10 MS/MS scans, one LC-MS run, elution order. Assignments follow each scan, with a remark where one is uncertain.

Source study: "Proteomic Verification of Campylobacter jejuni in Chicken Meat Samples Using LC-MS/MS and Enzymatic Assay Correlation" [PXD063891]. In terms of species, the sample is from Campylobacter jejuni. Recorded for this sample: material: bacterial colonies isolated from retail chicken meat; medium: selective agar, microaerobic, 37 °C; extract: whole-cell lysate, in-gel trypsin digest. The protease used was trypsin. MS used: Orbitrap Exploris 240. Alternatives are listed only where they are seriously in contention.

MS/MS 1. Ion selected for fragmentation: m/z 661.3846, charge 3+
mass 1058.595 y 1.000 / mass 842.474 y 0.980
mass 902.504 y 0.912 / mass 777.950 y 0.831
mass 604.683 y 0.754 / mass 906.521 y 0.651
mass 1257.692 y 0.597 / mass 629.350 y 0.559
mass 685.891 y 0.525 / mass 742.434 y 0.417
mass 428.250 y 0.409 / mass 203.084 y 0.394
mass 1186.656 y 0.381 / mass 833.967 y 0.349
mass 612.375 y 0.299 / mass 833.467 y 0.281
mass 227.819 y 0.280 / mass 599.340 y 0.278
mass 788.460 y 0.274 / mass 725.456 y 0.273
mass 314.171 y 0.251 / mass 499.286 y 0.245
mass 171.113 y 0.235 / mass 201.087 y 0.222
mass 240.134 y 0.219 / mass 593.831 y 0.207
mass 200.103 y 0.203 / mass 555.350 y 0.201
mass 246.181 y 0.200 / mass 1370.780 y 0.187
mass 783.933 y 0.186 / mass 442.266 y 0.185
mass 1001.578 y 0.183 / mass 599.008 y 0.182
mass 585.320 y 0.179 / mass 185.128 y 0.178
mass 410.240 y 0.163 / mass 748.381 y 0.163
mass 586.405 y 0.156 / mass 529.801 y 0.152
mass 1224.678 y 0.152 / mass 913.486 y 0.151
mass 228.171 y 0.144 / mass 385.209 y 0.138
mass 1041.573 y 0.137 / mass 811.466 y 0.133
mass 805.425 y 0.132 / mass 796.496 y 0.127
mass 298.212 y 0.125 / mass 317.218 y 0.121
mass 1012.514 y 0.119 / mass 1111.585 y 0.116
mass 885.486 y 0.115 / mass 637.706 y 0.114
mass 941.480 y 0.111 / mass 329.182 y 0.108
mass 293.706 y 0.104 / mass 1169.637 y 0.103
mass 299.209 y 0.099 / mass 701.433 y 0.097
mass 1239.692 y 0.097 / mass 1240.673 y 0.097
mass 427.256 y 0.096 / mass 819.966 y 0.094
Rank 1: AVKEALIAQGVNSDRIAVK (99%)
PTMs: none | Formula: C86H152N26O27 | Matched intensity: 82% | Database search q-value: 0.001
Annotation: y10 at 1058.595 | y16²⁺ at 842.474 | y8 at 902.504 | y15²⁺ at 777.950 | y17³⁺ at 604.683 | y17²⁺ at 906.521 | y12 at 1257.692 | y12²⁺ at 629.350 | y13²⁺ at 685.891 | y14²⁺ at 742.434 | b4 at 428.250 | y11 at 1186.656 | y16-NH3²⁺ at 833.967 | b6 at 612.375 | b16²⁺ at 833.467 | y7 at 788.460 | b7 at 725.456 | int(EAL) at 314.171 | b5 at 499.286 | b2 at 171.113 | int(EA) at 201.087 | y11²⁺ at 593.831 | int(AQ) at 200.103 | y2 at 246.181 | y13 at 1370.780 | int(KEAL) at 442.266 | y9 at 1001.578 | y11-NH3²⁺ at 585.320 | int(AL) at 185.128 | b4-H2O at 410.240 | y5 at 586.405 | y10²⁺ at 529.801 | y2-H2O at 228.171 | y10-NH3 at 1041.573 | b8 at 796.496 | int(ALI) at 298.212 | y3 at 317.218 | y8-NH3 at 885.486 | y18³⁺ at 637.706 | int(KEA) at 329.182 | y5²⁺ at 293.706 | y11-NH3 at 1169.637 | b3 at 299.209 | y6 at 701.433 | y12-H2O at 1239.692 | y12-NH3 at 1240.673 | int(EALI) at 427.256

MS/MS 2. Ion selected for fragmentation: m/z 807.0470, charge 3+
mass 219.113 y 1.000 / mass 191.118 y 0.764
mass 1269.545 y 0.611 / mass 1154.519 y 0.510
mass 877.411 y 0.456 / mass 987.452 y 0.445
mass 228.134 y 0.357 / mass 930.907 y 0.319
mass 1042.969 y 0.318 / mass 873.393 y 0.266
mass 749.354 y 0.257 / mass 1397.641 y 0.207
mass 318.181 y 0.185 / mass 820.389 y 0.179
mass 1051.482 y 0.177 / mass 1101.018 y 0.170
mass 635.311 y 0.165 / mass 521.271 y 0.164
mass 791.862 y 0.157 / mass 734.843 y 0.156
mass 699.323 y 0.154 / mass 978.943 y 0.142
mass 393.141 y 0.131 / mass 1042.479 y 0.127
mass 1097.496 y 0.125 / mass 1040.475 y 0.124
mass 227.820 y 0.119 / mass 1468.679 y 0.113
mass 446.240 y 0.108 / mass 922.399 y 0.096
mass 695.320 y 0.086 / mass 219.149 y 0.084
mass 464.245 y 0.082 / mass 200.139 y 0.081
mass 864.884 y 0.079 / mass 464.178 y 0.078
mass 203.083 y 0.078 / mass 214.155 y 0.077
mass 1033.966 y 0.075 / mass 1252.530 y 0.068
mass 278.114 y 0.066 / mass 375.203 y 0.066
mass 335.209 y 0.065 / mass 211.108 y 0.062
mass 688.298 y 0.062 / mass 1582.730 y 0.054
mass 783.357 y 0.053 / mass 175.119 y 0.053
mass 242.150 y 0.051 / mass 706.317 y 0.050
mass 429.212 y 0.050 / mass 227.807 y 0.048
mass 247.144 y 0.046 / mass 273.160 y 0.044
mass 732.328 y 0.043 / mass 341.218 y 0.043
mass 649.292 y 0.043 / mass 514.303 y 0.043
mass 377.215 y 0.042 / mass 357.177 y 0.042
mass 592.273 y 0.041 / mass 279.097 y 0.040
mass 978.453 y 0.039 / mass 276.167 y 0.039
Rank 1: AFVQLDYNAKDGGYGANNGSTTR (99%)
PTMs: none | Formula: C103H155N31O37 | Matched intensity: 92% | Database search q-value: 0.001
Annotation: b2 at 219.113 | a2 at 191.118 | y13 at 1269.545 | y12 at 1154.519 | y9 at 877.411 | y19²⁺ at 987.452 | int(VQ) at 228.134 | y18²⁺ at 930.907 | y20-NH3²⁺ at 1042.969 | y17²⁺ at 873.393 | y7 at 749.354 | y14 at 1397.641 | b3 at 318.181 | y8 at 820.389 | y20²⁺ at 1051.482 | y21²⁺ at 1101.018 | y6 at 635.311 | y5 at 521.271 | y16²⁺ at 791.862 | y15²⁺ at 734.843 | y14²⁺ at 699.323 | y19-NH3²⁺ at 978.943 | int(DYN) at 393.141 | y20-H2O²⁺ at 1042.479 | y11 at 1097.496 | y10 at 1040.475 | y15 at 1468.679 | b4 at 446.240 | y18-NH3²⁺ at 922.399 | int(FV-CO) at 219.149 | y4 at 464.245 | int(AK) at 200.139 | y17-NH3²⁺ at 864.884 | int(DYNA) at 464.178 | int(QL-CO) at 214.155 | y13-NH3 at 1252.530 | int(YN) at 278.114 | int(FVQ) at 375.203 | y16 at 1582.730 | y16-NH3²⁺ at 783.357 | y1 at 175.119 | int(QL) at 242.150 | b4-NH3 at 429.212 | int(FV) at 247.144 | y7-NH3 at 732.328 | int(VQL) at 341.218 | y3 at 377.215 | int(QLD) at 357.177 | int(DY) at 279.097 | b19²⁺ at 978.453 | y2 at 276.167

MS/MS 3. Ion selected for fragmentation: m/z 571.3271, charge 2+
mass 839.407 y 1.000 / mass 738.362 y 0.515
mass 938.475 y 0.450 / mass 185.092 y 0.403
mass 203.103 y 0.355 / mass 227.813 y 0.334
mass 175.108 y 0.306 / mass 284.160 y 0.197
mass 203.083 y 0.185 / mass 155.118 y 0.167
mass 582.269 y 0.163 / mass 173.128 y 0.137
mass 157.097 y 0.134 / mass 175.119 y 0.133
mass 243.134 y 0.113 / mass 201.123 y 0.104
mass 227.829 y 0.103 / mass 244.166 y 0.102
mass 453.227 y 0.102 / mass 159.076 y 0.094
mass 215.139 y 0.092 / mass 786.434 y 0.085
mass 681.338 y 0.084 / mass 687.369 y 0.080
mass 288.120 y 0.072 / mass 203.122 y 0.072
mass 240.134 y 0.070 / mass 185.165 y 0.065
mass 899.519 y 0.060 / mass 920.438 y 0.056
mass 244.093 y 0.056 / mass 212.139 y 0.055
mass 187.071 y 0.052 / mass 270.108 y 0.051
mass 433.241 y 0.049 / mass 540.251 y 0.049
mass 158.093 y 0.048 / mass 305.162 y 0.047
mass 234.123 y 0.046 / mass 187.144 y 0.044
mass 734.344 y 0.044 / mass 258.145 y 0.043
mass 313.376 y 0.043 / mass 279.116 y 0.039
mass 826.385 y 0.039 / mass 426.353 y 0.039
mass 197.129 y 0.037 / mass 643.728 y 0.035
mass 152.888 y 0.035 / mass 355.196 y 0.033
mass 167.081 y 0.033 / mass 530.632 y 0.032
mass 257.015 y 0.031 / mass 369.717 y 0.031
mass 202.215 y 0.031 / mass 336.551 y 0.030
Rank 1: ELLVNESLPK (90%)
PTMs: none | Formula: C51H88N12O17 | Matched intensity: 9% | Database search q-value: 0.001
Annotation: b2 at 243.134 | y2 at 244.166 | a2 at 215.139 | y7 at 786.434 | b6-NH3 at 681.338 | y6 at 687.369 | y8 at 899.519

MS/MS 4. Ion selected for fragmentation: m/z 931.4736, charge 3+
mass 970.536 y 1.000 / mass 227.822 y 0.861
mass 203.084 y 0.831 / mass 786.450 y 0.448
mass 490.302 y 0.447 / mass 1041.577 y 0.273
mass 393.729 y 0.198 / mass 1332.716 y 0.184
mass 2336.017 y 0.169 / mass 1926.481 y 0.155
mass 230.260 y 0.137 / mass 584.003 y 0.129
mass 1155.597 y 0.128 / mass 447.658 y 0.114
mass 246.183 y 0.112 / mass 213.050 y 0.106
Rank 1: SNKPSINSPMVGTFYQAPSPGAAPFVK (60%); or ANKPSINSPM[Oxidation]VGTFYQAPSPGAAPFVK (25%)
The evidence is split between these peptides.
Annotation, assuming the first: y10 at 970.536 | y8 at 786.450 | y4 at 490.302 | y11 at 1041.577 | y8²⁺ at 393.729 | y13 at 1332.716 | b11 at 1155.597 | y2 at 246.183

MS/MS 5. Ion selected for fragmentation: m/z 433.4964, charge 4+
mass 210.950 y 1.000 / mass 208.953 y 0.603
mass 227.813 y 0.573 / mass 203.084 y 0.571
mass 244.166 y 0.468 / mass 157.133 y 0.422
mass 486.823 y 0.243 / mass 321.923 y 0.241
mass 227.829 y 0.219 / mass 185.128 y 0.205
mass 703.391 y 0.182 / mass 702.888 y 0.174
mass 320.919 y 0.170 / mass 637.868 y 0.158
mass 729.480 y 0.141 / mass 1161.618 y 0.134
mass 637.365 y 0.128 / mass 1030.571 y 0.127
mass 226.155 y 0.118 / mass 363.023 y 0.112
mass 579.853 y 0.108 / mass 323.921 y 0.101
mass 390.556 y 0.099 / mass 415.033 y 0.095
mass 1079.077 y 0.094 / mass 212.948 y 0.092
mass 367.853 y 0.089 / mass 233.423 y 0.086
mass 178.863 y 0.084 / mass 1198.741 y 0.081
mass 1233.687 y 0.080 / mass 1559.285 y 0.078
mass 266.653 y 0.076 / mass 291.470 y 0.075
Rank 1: ALAAMDADFRALLKPK (90%)
PTMs: none | Formula: C78H131N21O21S | Matched intensity: 31% | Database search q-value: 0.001 | Protein's organism: Campylobacter jejuni
Annotation: y2 at 244.166 | a2 at 157.133 | y8²⁺ at 486.823 | b2 at 185.128 | y12²⁺ iso1 at 703.391 | y12²⁺ at 702.888 | y11²⁺ iso1 at 637.868 | y11²⁺ at 637.365 | y2-H2O at 226.155 | y10²⁺ at 579.853

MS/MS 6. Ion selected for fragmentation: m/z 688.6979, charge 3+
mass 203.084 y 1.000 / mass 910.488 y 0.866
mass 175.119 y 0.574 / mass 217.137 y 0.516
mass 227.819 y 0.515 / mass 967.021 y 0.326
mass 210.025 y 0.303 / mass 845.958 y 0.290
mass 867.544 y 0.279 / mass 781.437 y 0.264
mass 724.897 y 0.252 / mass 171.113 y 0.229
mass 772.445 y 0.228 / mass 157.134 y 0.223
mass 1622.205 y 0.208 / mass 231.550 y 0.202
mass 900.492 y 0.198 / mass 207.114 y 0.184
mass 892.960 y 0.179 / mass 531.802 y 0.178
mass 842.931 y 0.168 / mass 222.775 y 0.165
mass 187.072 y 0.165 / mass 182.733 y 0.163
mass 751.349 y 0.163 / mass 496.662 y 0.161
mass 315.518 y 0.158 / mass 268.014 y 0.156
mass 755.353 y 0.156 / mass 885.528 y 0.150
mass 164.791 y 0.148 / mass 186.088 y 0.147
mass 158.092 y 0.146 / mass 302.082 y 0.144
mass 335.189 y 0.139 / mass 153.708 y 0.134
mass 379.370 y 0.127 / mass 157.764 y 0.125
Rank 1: MLEEIATVDRVDEFIKR (99%)
PTMs: none | Formula: C90H150N24O29S | Matched intensity: 35% | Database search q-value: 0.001
Annotation: y15²⁺ at 910.488 | y1 at 175.119 | a2 at 217.137 | y16²⁺ at 967.021 | y14²⁺ at 845.958 | y13²⁺ at 781.437 | y12²⁺ at 724.897 | y8²⁺ at 531.802 | y1-NH3 at 158.092

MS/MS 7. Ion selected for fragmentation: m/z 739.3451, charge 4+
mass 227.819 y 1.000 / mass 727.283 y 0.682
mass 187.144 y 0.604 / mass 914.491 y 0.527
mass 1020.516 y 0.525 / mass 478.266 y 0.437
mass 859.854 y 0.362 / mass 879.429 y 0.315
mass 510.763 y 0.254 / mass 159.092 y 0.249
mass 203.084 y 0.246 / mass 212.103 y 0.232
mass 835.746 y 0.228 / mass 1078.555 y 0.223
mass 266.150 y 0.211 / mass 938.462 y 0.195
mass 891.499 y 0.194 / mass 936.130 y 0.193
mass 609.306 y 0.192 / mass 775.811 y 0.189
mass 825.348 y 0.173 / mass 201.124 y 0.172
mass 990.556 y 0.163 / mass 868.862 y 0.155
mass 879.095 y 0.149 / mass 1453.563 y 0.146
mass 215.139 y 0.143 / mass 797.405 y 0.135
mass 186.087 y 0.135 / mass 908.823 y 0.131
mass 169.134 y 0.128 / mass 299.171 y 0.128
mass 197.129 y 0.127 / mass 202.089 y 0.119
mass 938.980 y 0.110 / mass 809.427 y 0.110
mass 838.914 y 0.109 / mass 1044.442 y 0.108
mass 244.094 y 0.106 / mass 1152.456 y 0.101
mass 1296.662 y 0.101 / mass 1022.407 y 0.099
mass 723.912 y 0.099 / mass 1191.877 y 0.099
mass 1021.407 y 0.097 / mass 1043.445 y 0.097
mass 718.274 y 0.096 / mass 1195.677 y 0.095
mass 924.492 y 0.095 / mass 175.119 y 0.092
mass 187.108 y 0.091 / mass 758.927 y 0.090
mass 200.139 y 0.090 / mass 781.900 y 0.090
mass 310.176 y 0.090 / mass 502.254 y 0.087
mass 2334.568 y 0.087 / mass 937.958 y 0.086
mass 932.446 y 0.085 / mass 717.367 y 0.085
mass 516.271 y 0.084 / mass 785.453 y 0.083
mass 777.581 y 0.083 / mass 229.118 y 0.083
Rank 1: TTDWHENHMWDPVSVVPNSIMPAYK (90%)
PTMs: none | Formula: C133H192N34O39S2 | Matched intensity: 34% | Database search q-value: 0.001 | Protein's organism: Campylobacter jejuni
Annotation: b11²⁺ at 727.283 | y9 at 1020.516 | y4 at 478.266 | b14-H2O²⁺ at 859.854 | y9²⁺ at 510.763 | W immonium at 159.092 | y5 at 609.306 | b12²⁺ at 775.811 | b13²⁺ at 825.348 | b14²⁺ at 868.862 | b11 at 1453.563 | y7 at 809.427 | b9 at 1152.456 | b8 iso1 at 1022.407 | b8 at 1021.407 | b11-H2O²⁺ at 718.274 | y2 at 310.176 | y9-NH3²⁺ at 502.254

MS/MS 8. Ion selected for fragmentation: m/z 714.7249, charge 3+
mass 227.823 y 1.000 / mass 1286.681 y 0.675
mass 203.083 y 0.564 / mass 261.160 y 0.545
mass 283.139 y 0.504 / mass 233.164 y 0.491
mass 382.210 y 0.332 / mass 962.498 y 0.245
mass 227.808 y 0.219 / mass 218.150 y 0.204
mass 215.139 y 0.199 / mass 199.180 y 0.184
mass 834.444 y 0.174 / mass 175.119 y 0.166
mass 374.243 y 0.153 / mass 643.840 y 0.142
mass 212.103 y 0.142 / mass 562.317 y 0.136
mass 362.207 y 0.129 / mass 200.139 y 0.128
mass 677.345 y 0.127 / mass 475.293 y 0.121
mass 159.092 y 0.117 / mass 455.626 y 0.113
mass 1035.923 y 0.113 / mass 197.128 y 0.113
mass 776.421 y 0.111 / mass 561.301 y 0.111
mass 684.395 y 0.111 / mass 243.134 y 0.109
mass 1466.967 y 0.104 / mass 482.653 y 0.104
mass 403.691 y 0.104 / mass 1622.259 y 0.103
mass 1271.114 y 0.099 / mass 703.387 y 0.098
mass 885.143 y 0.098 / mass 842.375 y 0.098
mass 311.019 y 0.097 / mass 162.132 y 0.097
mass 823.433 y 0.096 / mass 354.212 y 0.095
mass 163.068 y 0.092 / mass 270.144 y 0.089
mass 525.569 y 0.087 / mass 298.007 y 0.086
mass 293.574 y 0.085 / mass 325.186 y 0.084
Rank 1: IFLTPGGAVPNIWVDTKDAK (90%)
PTMs: none | Formula: C100H156N24O28 | Matched intensity: 50% | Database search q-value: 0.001
Annotation: y11 at 1286.681 | b2 at 261.160 | int(PGGA) at 283.139 | a2 at 233.164 | int(AVPN) at 382.210 | y8 at 962.498 | y2 at 218.150 | y16²⁺ at 834.444 | b3 at 374.243 | y11²⁺ at 643.840 | int(PGG) at 212.103 | y5 at 562.317 | int(FLT) at 362.207 | y2-H2O at 200.139 | y6 at 677.345 | b4 at 475.293 | W immonium at 159.092 | y7 at 776.421 | int(PNI) at 325.186

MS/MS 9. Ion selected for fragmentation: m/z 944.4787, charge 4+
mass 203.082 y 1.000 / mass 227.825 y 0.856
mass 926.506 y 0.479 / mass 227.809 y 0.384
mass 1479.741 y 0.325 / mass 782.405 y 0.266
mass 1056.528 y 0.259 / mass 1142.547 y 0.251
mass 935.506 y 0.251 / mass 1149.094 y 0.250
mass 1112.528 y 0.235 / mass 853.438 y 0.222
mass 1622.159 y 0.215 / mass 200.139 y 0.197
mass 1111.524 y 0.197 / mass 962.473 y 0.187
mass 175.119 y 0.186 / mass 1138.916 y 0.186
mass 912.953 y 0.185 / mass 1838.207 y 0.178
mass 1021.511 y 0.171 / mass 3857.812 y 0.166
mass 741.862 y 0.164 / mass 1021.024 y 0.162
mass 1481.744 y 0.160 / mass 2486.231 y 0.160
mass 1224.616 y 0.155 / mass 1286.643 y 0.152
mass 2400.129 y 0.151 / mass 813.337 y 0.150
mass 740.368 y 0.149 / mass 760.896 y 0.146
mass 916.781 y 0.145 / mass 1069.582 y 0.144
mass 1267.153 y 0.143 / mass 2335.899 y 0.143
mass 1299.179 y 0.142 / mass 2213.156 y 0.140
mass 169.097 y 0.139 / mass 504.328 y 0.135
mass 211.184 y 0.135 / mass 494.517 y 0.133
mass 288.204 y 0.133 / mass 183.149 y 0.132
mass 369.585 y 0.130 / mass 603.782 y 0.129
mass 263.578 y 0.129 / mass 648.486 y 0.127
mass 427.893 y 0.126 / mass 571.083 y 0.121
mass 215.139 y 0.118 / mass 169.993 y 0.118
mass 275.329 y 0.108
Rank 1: VAQGDLFQAKAPTHGDFASVAIAPASLEEAYTETIR (90%)
PTMs: none | Formula: C168H260N44O55 | Matched intensity: 24% | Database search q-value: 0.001
Annotation: y13 at 1479.741 | y6 at 782.405 | b21²⁺ at 1056.528 | y9 iso1 at 1112.528 | y7 at 853.438 | y9 at 1111.524 | b19-H2O²⁺ at 962.473 | y1 at 175.119 | b20²⁺ at 1021.024 | y10 at 1224.616 | y13²⁺ at 740.368 | b26-H2O²⁺ at 1267.153 | y2 at 288.204

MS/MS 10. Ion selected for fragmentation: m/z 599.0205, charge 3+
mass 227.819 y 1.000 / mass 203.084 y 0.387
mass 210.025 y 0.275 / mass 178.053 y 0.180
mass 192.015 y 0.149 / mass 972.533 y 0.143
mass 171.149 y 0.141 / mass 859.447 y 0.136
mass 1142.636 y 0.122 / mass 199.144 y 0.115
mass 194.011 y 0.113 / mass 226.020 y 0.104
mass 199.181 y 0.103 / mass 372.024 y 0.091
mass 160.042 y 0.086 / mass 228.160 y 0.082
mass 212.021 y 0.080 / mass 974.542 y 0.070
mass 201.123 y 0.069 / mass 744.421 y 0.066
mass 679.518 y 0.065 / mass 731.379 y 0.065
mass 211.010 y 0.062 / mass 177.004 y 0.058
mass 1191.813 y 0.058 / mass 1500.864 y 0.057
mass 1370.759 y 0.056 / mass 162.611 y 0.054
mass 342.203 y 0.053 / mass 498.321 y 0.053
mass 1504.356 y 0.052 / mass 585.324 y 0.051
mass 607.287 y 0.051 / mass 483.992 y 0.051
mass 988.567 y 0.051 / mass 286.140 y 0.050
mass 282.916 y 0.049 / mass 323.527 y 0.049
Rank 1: VVILDLGILDTFHALR (90%)
PTMs: none | Formula: C84H139N21O22 | Matched intensity: 17% | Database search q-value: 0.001
Annotation: y8 at 972.533 | a2 at 171.149 | y7 at 859.447 | y10 at 1142.636 | b2 at 199.144 | y6 at 744.421 | y12 at 1370.759